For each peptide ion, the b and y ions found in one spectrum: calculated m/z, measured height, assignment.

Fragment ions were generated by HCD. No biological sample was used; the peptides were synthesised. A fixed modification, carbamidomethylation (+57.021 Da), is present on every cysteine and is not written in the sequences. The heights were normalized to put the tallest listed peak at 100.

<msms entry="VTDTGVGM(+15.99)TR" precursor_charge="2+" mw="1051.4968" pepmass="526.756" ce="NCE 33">
<mz>175.119 201.123 276.167 316.150 369.184 474.219 480.223 579.292 636.313 737.361 852.388 953.436</mz>
<rel_int>15 45 4 9 6 4 72 19 81 52 100 34</rel_int>
<label>"y1" "b2" "y2" "b3" "y7^2" "b5" "y4" "y5" "y6" "y7" "y8" "y9"</label>
</msms>

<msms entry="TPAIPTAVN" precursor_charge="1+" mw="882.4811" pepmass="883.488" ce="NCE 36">
<mz>133.061 199.108 232.129 270.145 303.166 383.229 404.214 501.267</mz>
<rel_int>6 32 4 100 2 7 1 11</rel_int>
<label>"y1" "b2" "y2" "b3" "y3" "b4" "y4" "y5"</label>
</msms>

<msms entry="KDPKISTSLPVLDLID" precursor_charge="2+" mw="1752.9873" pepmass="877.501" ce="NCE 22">
<mz>244.129 247.129 360.213 475.240 582.361 583.843 588.324 640.385 697.898 754.440 755.940 784.445 810.982 970.557 1166.678 1172.641 1279.762 1510.873</mz>
<rel_int>61 11 7 4 11 4 7 7 54 100 64 25 100 21 4 7 7 14</rel_int>
<label>"b2" "y2" "y3" "y4" "b5" "b11^2" "y5" "b12^2" "b13^2" "b14^2" "y14^2" "y7" "b15^2" "b9" "b11" "y11" "b12" "y14"</label>
</msms>

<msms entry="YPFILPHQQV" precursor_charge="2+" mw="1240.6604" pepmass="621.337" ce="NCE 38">
<mz>118.086 261.123 374.203 408.192 511.262 539.806 608.315 634.360 721.399 731.413 834.483 868.472 981.552 1078.604</mz>
<rel_int>3 32 13 18 42 2 100 3 22 2 13 2 16 2</rel_int>
<label>"y1" "b2" "y3" "b3" "y4" "y9^2" "y5" "b5" "y6" "b6" "y7" "b7" "y8" "y9"</label>
</msms>

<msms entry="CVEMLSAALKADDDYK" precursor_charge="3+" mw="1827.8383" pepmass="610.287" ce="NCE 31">
<mz>147.113 260.106 310.176 389.149 425.203 427.698 484.240 519.759 520.189 540.230 555.277 598.793 655.335 720.856 726.294 785.377 834.911 854.389 967.473 1038.510 1109.547 1196.579 1309.663</mz>
<rel_int>31 51 82 25 12 2 6 5 6 10 10 31 32 28 32 100 12 28 16 17 11 20 5</rel_int>
<label>"y1" "b2" "y2" "b3" "y3" "y7^2" "y8^2" "y9^2" "b4" "y4" "y10^2" "y11^2" "y12^2" "y13^2" "y6" "y14^2" "y15^2" "y7" "y8" "y9" "y10" "y11" "y12"</label>
</msms>

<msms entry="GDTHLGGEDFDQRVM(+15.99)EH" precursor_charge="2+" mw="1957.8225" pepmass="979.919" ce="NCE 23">
<mz>156.077 285.119 411.162 432.155 524.246 531.223 581.268 638.289 687.324 767.332 774.841 815.383 837.862 843.370 882.359 893.894 902.384 951.408 1029.427 1077.478 1144.454 1192.505 1272.513 1321.548 1378.569 1428.614 1435.591 1527.682 1548.675 1674.718 1803.760</mz>
<rel_int>7 4 17 5 31 3 8 4 3 9 7 33 5 13 13 100 38 2 3 12 27 6 1 2 3 1 22 2 6 2 1</rel_int>
<label>"y1" "y2" "b4" "y3" "b5" "y4" "b6" "b7" "y5" "b8" "y13^2" "y6" "b15^2" "y14^2" "b9" "y15^2" "b16^2" "y16^2" "b10" "y8" "b11" "y9" "b12" "y10" "y11" "b13" "y12" "b14" "y13" "b15" "b16"</label>
</msms>

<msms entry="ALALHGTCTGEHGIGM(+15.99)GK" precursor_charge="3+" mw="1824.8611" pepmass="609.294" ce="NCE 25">
<mz>147.113 185.128 204.134 256.166 358.181 369.250 408.191 422.703 451.213 501.737 506.309 521.275 556.264 563.330 578.297 581.753 624.793 632.276 653.304 660.787 664.378 709.846 715.356 729.317 738.357 785.859 811.874 821.377 824.408 840.385 901.420 982.477 1002.467 1111.520</mz>
<rel_int>2 18 3 42 18 11 6 2 3 2 22 3 2 3 20 2 18 8 5 81 2 6 7 100 3 17 4 33 1 5 2 1 2 7</rel_int>
<label>"y1" "b2" "y2" "b3" "y7^2" "b4" "y4" "y8^2" "y9^2" "y10^2" "b5" "y5" "b11^2" "b6" "y6" "y11^2" "b12^2" "y12^2" "b13^2" "y13^2" "b7" "b14^2" "y7" "y14^2" "b15^2" "y15^2" "b16^2" "y16^2" "b8" "b17^2" "y9" "b10" "y10" "b11"</label>
</msms>

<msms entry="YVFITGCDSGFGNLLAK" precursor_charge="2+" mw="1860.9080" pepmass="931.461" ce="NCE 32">
<mz>147.113 218.150 263.139 331.234 410.207 444.318 523.292 558.361 615.382 624.339 670.319 762.451 800.395 819.472 906.504 1021.531 1181.562 1238.583 1339.631 1452.715 1599.784</mz>
<rel_int>8 16 100 10 54 8 5 5 15 3 4 7 1 11 18 11 8 32 44 11 6</rel_int>
<label>"y1" "y2" "b2" "y3" "b3" "y4" "b4" "y5" "y6" "b5" "y13^2" "y7" "y15^2" "y8" "y9" "y10" "y11" "y12" "y13" "y14" "y15"</label>
</msms>

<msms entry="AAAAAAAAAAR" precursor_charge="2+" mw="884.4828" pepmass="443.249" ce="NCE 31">
<mz>143.081 175.119 214.119 246.156 265.656 285.156 317.193 356.193 388.230 427.230 459.267 498.267 530.305 601.342 672.379 743.416</mz>
<rel_int>68 20 87 5 1 51 10 29 30 11 59 3 90 100 51 39</rel_int>
<label>"b2" "y1" "b3" "y2" "y6^2" "b4" "y3" "b5" "y4" "b6" "y5" "b7" "y6" "y7" "y8" "y9"</label>
</msms>

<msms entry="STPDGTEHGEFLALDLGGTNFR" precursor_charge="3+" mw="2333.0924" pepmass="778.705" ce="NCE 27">
<mz>175.119 189.087 322.187 382.706 436.230 496.762 537.278 594.299 636.281 651.321 671.799 728.341 764.405 785.855 870.907 879.432 967.474 992.516 1011.401 1024.987 1063.553 1073.514 1158.470 1271.554 1342.591 1570.702</mz>
<rel_int>3 15 3 4 3 2 6 27 6 100 12 3 31 14 1 47 3 16 2 2 12 28 5 6 8 2</rel_int>
<label>"y1" "b2" "y2" "y7^2" "y3" "y9^2" "y4" "y5" "b12^2" "y6" "b13^2" "b14^2" "y7" "b15^2" "b17^2" "y8" "y18^2" "y9" "b10" "y19^2" "y10" "y20^2" "b11" "b12" "b13" "b15"</label>
</msms>

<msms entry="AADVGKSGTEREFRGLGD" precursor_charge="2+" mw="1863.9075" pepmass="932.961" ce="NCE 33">
<mz>143.081 258.108 357.177 414.198 517.273 618.802 629.325 662.318 664.341 726.365 752.879 754.876 781.390 787.394 793.384 804.410 837.932 861.924 866.442 897.442 916.437 949.485 1072.538 1201.581</mz>
<rel_int>3 22 3 3 2 1 4 3 13 3 11 5 2 1 3 100 1 8 12 1 4 3 2 6</rel_int>
<label>"b2" "b3" "b4" "b5" "y5" "y11^2" "b7" "y12^2" "y6" "y13^2" "b14^2" "y14^2" "b15^2" "b9" "y7" "y15^2" "b16^2" "y16^2" "b17^2" "y17^2" "b10" "y8" "b11" "b12"</label>
</msms>